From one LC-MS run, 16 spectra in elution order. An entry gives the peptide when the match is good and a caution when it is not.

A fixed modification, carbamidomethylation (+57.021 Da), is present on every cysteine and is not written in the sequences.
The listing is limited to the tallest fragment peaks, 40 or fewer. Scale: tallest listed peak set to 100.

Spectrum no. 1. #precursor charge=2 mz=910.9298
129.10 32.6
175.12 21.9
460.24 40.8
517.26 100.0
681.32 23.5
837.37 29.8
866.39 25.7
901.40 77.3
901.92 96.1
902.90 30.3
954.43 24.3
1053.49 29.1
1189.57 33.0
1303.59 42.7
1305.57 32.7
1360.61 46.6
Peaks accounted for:
y4 460.24
y5 517.26
b8 954.43
b9 1053.49
b11 1303.59
b12 1360.61
b15++ 837.37
y1-H2O 129.10
Candidate: SSIEHERDVSYGPSEK as its M+1 isotope (0.90)
Explained intensity: 50%
Protein's organism: Nasonia vitripennis

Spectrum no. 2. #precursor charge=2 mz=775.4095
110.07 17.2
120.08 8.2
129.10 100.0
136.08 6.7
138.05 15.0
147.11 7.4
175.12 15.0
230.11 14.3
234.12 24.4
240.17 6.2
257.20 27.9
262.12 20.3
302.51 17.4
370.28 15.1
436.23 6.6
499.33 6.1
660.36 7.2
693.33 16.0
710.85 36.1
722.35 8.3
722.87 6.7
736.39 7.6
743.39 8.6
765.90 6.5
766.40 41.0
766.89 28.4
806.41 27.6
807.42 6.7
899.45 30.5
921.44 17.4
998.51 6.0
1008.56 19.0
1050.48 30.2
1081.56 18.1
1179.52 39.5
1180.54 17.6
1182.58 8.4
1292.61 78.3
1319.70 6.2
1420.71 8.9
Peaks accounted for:
y1 175.12
y3 436.23
y5 693.33
y6 806.41
y7 921.44
y8 1050.48
y9 1179.52
y10 1292.61
y11 1420.71
y11++ 710.85
b2 257.20
b3 370.28
b4 499.33
b6 743.39
b2-NH3 240.17
parent-H2O++ 765.90
parent-NH3++ 766.40
FN-CO internal 234.12
FN internal 262.12
immonium F 120.08
Candidate: KKLEEDIQEFNR as its M+1 isotope (0.99)
Explained intensity: 56%
Protein's organism: Nasonia vitripennis

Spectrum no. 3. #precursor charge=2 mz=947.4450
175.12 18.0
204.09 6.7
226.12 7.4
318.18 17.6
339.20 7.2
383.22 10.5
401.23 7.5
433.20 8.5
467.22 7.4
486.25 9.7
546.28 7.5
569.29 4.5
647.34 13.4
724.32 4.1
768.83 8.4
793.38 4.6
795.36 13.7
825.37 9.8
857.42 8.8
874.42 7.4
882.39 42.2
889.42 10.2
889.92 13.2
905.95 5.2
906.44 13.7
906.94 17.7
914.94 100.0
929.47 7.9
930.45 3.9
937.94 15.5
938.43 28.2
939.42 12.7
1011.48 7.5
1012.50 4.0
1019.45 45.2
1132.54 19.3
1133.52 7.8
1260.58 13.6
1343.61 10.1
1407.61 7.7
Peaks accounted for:
y1 175.12
y3 467.22
y5 724.32
y6 795.36
y7 882.39
y8 1019.45
y9 1132.54
y10 1260.58
y11 1407.61
y12++ 768.83
y13++ 825.37
y14++ 889.42
b4 486.25
b7 874.42
b8 1011.48
y13-CH4SO++ 793.38
y14-CH4SO++ 857.42
b2-H2O 226.12
b3-H2O 339.20
b5-CH4SO 569.29
parent-H2O++ 937.94
parent-NH3++ 938.43
y14++ isotope 889.92
Candidate: DKLEM[+15.9949]QLHSAQEYER as its M+1 isotope (0.99)
Explained intensity: 55%

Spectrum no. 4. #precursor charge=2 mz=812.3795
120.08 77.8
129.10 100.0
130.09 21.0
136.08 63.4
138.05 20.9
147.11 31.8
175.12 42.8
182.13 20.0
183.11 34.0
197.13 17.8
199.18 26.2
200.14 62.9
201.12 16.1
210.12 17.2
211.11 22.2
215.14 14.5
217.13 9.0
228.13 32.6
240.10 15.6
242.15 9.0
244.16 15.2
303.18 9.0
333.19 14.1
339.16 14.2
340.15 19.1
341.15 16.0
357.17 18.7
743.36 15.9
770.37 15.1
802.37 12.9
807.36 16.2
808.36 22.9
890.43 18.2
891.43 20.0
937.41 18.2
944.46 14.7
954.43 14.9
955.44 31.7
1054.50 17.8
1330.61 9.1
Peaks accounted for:
y1 147.11
y7 807.36
y8 954.43
b2 228.13
b3 357.17
y1-H2O 129.10
y1-NH3 130.09
y8-CH4SO 890.43
y8-NH3 937.41
b2-H2O 210.12
b2-NH3 211.11
b3-H2O 339.16
b3-NH3 340.15
a2 200.14
immonium F 120.08
immonium Y 136.08
y7 isotope 808.36
y8-CH4SO isotope 891.43
y8 isotope 955.44
Candidate: QVEFYFGDVNM[+15.9949]QK as its M+3 isotope (0.85); or none of these (0.15)
Explained intensity: 63%
Protein's organism: Nasonia vitripennis

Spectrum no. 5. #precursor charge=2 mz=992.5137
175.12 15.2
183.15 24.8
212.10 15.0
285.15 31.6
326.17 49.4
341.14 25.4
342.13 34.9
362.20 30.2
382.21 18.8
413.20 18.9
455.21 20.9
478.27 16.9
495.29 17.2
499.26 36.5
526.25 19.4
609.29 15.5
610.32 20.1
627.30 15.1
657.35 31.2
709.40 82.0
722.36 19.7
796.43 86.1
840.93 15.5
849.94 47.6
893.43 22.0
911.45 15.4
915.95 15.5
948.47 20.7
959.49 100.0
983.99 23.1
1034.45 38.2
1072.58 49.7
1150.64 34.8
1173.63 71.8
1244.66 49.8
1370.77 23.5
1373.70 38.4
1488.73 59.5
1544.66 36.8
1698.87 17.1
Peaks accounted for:
y3 362.20
y4 499.26
y6 709.40
y7 796.43
y8 959.49
y9 1072.58
y10 1173.63
y11 1244.66
y12 1373.70
y13 1488.73
y15 1698.87
y15++ 849.94
b3 285.15
b4 382.21
b5 495.29
b6 610.32
b9 911.45
y15-H2O++ 840.93
b5-NH3 478.27
b9-H2O 893.43
NP internal 212.10
PLD internal 326.17
PLDE internal 455.21
PLDEA internal 526.25
PLDEAT internal 627.30
Candidate: IGNPLDEATLYSPLHSQK as its M+1 isotope (0.99)
Explained intensity: 71%

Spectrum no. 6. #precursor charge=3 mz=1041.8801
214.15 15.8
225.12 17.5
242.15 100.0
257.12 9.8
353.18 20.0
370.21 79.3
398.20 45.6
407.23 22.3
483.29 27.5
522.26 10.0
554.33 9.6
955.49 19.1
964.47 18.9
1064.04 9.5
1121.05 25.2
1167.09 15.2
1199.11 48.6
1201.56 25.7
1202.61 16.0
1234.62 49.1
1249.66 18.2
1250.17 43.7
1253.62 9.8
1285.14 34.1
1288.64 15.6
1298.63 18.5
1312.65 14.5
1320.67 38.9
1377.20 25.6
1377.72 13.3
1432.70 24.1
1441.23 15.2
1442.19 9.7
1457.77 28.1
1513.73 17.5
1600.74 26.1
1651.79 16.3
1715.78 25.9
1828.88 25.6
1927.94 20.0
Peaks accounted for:
y3 407.23
y4 522.26
y11 1298.63
y13 1513.73
y14 1600.74
y15 1715.78
y16 1828.88
y17 1927.94
y17++ 964.47
y20++ 1121.05
y22++ 1199.11
y23++ 1234.62
y24++ 1285.14
y25++ 1320.67
y26++ 1377.20
y27++ 1441.23
b2 242.15
b3 370.21
b4 483.29
b5 554.33
y15-CH4SO 1651.79
y22-CH4SO++ 1167.09
y27-NH3++ 1432.70
b2-NH3 225.12
b3-NH3 353.18
a2 214.15
QQ internal 257.12
Candidate: LQQLATAGVDVVVLDSSQGNSKYQVDM[+15.9949]IK as its M+1 isotope (0.99)
Explained intensity: 74%
Protein's organism: Nasonia vitripennis

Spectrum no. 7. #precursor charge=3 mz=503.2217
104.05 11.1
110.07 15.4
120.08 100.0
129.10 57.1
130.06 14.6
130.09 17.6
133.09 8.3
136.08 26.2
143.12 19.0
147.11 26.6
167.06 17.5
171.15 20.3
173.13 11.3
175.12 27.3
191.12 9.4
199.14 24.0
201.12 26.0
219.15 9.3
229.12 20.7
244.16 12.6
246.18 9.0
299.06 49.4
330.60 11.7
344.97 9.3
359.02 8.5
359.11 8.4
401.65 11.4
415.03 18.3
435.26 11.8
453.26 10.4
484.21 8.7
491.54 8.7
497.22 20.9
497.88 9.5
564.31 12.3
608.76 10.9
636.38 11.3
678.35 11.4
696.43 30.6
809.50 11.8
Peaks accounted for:
y1 175.12
y3 435.26
y4 564.31
y5 678.35
y10++ 608.76
y12+++ 484.21
parent-H2O+++ 497.22
immonium F 120.08
Candidate: GSFSQDGINEFLR, carrying a calcium ion in place of two protons (+37.947 Da) at an undetermined site (0.40); or none of these (0.60)

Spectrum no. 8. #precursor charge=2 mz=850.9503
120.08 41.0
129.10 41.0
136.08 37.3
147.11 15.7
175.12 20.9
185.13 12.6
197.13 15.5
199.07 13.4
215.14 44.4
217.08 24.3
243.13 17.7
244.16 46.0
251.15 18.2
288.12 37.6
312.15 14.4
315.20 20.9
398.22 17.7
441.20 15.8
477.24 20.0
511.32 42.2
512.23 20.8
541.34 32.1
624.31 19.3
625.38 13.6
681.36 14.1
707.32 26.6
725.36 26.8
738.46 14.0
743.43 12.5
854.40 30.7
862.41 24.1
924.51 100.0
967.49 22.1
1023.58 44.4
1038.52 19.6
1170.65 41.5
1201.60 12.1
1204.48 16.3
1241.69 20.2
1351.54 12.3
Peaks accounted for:
y1 147.11
y2 244.16
y3 315.20
y5 511.32
y7 738.46
y9 924.51
y10 1023.58
y11 1170.65
y12 1241.69
b2 243.13
y1-H2O 129.10
b3-H2O 312.15
b4-H2O 441.20
b5-H2O 512.23
a2 215.14
PV internal 197.13
SE-H2O internal 199.07
SE internal 217.08
SEA internal 288.12
immonium F 120.08
Candidate: EISEAFVGELNPVAPK as its M+1 isotope (0.99)
Explained intensity: 61%

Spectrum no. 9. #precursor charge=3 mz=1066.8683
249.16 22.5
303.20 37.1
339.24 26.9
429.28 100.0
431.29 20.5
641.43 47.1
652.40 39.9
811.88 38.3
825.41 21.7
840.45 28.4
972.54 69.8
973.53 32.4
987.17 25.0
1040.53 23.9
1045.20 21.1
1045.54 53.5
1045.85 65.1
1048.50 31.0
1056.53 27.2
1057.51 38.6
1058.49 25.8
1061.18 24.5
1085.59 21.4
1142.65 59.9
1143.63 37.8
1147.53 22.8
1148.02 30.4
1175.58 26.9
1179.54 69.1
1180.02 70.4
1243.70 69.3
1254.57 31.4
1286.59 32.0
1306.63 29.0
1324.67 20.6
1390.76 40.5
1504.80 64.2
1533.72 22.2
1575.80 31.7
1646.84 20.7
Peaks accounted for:
y3 303.20
y4 431.29
y6 641.43
y9 972.54
y11 1142.65
y12 1243.70
y13 1390.76
y14 1504.80
b3 339.24
b6 652.40
b8 840.45
b10 1056.53
b15++ 811.88
b14-H2O 1533.72
b20-NH3++ 1048.50
parent-CH4SO+++ 1045.20
parent-CH4SO+++ isotope 1045.54
Candidate: KPLEALGMTDM[+15.9949]FSNAANFTGISDEPLKVGK as its M+1 isotope (0.85); or none of these (0.15)
Explained intensity: 46%

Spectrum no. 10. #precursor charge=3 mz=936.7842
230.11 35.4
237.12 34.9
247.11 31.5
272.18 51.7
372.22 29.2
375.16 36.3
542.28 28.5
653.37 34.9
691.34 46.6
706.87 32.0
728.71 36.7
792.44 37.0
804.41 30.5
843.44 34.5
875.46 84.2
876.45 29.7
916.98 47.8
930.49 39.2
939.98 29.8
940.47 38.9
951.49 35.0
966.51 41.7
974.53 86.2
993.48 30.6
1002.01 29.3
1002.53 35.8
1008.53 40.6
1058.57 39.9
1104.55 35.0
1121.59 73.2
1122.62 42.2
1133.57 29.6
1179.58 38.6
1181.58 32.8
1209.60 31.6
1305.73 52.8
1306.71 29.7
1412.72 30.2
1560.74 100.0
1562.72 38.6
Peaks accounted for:
y4 372.22
y13 1412.72
y13++ 706.87
y18++ 993.48
y9-H2O 974.53
b2-H2O 247.11
b3-H2O 375.16
a2 237.12
Candidate: YTQTSEIDLDETP[+15.9949]GIHLVFTCPAGK (0.35); or none of these (0.65)

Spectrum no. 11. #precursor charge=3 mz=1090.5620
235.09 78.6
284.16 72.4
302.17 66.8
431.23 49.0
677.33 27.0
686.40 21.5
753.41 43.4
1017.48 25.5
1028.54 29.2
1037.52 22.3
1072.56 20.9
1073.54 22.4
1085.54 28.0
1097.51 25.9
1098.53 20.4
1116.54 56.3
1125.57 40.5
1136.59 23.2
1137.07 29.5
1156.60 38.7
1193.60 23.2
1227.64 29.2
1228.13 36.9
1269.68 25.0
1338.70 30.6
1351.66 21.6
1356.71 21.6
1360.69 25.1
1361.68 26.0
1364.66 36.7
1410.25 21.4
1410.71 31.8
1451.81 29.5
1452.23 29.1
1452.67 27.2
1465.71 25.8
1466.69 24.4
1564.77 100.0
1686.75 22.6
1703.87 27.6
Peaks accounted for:
y2 235.09
y16 1703.87
y26++ 1361.68
b3 302.17
b11 1125.57
b14 1465.71
b15 1564.77
b26++ 1360.69
b3-H2O 284.16
b4-H2O 431.23
b10-NH3 1037.52
b26-H2O++ 1351.66
b28-NH3++ 1452.23
Candidate: TVTFPLNSGHAPNEVPDDKALIGFAQISITD as its M+2 isotope (0.60); or none of these (0.40)

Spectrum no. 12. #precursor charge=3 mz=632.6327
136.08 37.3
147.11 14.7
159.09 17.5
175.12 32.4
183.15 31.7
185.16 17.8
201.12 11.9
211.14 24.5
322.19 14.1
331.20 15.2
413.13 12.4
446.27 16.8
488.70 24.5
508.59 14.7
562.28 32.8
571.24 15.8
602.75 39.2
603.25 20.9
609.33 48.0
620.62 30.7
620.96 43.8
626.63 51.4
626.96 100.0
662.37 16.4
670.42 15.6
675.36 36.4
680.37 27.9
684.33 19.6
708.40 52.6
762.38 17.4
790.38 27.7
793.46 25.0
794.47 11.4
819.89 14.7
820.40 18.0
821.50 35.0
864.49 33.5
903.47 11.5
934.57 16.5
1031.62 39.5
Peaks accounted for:
y1 175.12
y4 562.28
y5 675.36
y6 790.38
y7 903.47
y9++ 571.24
y11++ 684.33
y13++ 762.38
y13+++ 508.59
y14++ 819.89
b4-NH3 413.13
parent-H2O+++ 626.63
parent-NH3+++ 626.96
y14++ isotope 820.40
Candidate: QEDGVLIAEIDLNLCR with a calcium ion in place of two protons (+37.947 Da); the site is not settled (0.90)
Protein's organism: Nasonia vitripennis

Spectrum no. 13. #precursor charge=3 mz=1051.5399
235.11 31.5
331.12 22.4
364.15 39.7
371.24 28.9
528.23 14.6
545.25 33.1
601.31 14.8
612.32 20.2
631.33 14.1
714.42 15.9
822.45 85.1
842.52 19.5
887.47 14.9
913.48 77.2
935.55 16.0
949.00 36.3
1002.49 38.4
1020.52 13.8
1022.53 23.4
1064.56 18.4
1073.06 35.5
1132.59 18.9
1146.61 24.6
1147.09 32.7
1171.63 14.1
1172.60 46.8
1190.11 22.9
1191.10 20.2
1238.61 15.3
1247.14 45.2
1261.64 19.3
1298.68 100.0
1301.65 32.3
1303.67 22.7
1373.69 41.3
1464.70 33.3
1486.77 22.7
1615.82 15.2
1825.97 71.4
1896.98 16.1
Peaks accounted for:
y3 371.24
y6 714.42
y7 842.52
y10 1171.63
y12 1373.69
y13 1486.77
y14 1615.82
y16 1825.97
y16++ 913.48
y17 1896.98
y17++ 949.00
y18++ 1022.53
y19++ 1073.06
y20++ 1146.61
y21++ 1190.11
y22++ 1247.14
y23++ 1303.67
b5 545.25
y19-NH3++ 1064.56
y22-NH3++ 1238.61
b5-NH3 528.23
SF internal 235.11
SNE internal 331.12
Candidate: LTSNEINSFTFAPLEISDDVDKTLEPVR as its M+2 isotope (0.99)
Explained intensity: 54%
Protein's organism: Nasonia vitripennis

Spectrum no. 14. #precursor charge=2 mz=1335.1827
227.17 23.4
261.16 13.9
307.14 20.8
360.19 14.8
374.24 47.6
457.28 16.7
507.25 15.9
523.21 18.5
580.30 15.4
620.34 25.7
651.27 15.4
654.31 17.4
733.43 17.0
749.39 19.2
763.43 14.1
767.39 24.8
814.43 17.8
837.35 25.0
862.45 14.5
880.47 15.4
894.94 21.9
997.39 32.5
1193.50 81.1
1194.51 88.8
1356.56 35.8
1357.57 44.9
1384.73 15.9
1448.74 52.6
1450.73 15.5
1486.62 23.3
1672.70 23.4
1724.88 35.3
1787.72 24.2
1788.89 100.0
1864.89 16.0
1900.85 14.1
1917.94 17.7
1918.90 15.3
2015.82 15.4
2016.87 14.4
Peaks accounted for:
y7 763.43
y13 1448.74
y16 1788.89
y16++ 894.94
y17 1917.94
b2 227.17
b3 374.24
b7 880.47
y16-CH4SO 1724.88
b6-H2O 733.43
VM[+15.9949]L internal 360.19
Candidate: IIFLTYEPQDPSCVLETVM[+15.9949]LVGK as its M+1 isotope (0.90)
Explained intensity: 33%

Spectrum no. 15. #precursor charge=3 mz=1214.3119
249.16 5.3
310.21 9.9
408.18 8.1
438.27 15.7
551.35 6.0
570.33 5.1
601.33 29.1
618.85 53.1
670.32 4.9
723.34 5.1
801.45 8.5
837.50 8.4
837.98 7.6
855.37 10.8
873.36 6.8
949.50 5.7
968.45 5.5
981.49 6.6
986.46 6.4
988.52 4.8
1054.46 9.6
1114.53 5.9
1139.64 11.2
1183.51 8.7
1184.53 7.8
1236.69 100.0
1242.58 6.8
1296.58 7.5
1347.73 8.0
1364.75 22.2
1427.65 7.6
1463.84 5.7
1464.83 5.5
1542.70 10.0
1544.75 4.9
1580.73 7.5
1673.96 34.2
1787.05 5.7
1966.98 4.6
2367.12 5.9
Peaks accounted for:
y5 601.33
y7 801.45
y10 1139.64
y10++ 570.33
y11 1236.69
y11++ 618.85
y12 1364.75
y13 1463.84
y15 1673.96
y15++ 837.50
y16 1787.05
b8 986.46
b9 1114.53
b10 1242.58
b12 1427.65
b13 1542.70
b17 1966.98
y12-NH3 1347.73
b7-H2O 855.37
b8-H2O 968.45
PLV internal 310.21
PLVQ internal 438.27
Candidate: ATYYCTILQQNADPTILPLVQPPQLSIPSLER as its M+1 isotope (0.90)
Explained intensity: 76%
Protein's organism: Nasonia vitripennis

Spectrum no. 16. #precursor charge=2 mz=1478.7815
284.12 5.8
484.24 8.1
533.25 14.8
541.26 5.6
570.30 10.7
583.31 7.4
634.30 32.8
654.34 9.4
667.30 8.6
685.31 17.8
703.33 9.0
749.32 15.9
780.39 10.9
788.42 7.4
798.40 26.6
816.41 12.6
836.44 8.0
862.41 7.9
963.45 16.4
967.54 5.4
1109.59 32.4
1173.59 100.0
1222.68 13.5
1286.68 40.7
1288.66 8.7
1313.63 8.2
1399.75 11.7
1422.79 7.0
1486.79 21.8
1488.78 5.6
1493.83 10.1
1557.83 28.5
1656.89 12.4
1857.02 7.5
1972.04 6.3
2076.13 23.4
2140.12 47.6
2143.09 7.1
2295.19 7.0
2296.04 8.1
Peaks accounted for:
y4 533.25
y5 634.30
y6 749.32
y7 862.41
y8 963.45
y10 1173.59
y11 1286.68
y12 1399.75
y13 1486.79
y14 1557.83
y15 1656.89
y17 1857.02
y18 1972.04
y20 2140.12
b8 703.33
b9 816.41
y5-CH4SO 570.30
y10-CH4SO 1109.59
y11-CH4SO 1222.68
y13-CH4SO 1422.79
y14-CH4SO 1493.83
b5-H2O 484.24
b6-H2O 541.26
b8-H2O 685.31
b9-H2O 798.40
b22-H2O 2076.13
a9 788.42
PAD internal 284.12
PADSLV internal 583.31
Candidate: SLATEGSGLPADSLVASILPITLDTPM[+15.9949]NR as its M+1 isotope (0.98)
Explained intensity: 87%
Protein's organism: Nasonia vitripennis

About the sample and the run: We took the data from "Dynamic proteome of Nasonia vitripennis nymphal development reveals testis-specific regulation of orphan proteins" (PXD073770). Organism: Nasonia vitripennis. Digestion of the proteins employed trypsin. Spectra from Q Exactive HF.